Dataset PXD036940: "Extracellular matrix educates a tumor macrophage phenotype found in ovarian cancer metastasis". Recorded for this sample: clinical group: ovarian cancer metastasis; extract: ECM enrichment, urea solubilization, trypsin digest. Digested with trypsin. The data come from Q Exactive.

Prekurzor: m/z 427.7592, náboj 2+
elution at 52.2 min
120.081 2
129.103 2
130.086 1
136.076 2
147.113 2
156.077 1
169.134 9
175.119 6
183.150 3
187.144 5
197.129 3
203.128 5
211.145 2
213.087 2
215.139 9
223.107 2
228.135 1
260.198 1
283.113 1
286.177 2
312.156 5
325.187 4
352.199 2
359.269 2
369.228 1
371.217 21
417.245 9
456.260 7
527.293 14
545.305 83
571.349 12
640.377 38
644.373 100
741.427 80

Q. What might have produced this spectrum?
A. LPVQLQ[+0.9840]R
Reliability: fairly confident, 90%

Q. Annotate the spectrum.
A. {"644.373": "y5", "545.305": "y4", "741.427": "y6", "371.217": "y6²⁺", "527.293": "y4-H2O", "169.134": "PV-CO internal", "417.245": "y3", "175.119": "y1", "325.187": "PVQ internal", "197.129": "PV internal", "183.150": "a2", "211.145": "b2", "228.135": "VQ internal"}

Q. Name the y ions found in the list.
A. y1, y3, y4, y5 and y6.

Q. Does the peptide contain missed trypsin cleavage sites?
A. No, none.

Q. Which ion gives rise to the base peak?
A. The signal at m/z 644.373 is annotated y5: the last 5 residues (VQLQR), charge 1+.